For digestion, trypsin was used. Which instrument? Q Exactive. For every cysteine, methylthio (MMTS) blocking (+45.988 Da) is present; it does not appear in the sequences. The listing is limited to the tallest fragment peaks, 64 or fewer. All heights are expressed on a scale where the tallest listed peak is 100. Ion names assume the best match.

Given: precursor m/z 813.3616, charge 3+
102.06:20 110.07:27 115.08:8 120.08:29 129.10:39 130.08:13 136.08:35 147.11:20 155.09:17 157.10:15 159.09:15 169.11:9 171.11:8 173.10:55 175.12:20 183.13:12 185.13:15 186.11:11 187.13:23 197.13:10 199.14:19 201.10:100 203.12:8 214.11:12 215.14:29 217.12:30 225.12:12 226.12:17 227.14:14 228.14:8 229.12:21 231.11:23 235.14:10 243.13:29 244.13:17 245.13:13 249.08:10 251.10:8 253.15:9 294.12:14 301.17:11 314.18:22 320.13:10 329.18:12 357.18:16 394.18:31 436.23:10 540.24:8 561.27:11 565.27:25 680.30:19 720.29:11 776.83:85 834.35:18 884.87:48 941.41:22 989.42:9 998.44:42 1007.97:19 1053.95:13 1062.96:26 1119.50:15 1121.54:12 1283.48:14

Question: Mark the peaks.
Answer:
- 175.12: y1 +R
- 436.23: y3 +NF
- 565.27: y4 +E
- 680.30: y5 +D
- 1283.48: y11
- 720.29: y12++ +R
- 776.83: y13++ +L
- 834.35: y14++ +D
- 884.87: y15++ +T
- 941.41: y16++ +L
- 998.44: y17++ +N
- 1062.96: y18++ +E
- 1119.50: y19++ +L
- 989.42: y17-H2O++
- 1053.95: y18-H2O++
- 102.06: imm E
- 120.08: imm F

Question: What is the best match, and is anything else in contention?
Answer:
1. AELENLTDLRPQGGCDDENFR - 99%

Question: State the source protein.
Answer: Uncharacterized protein (LOC102579804, M1CEB0), residues 10 to 30.

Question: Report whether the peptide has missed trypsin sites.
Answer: The peptide contains none.

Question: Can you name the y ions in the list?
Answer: y1, y3, y4, y5, y11, y12, y13, y14, y15, y16, y17, y18 and y19.

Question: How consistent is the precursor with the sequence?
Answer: The error is -0.3 ppm, given a calculated m/z of 813.3619.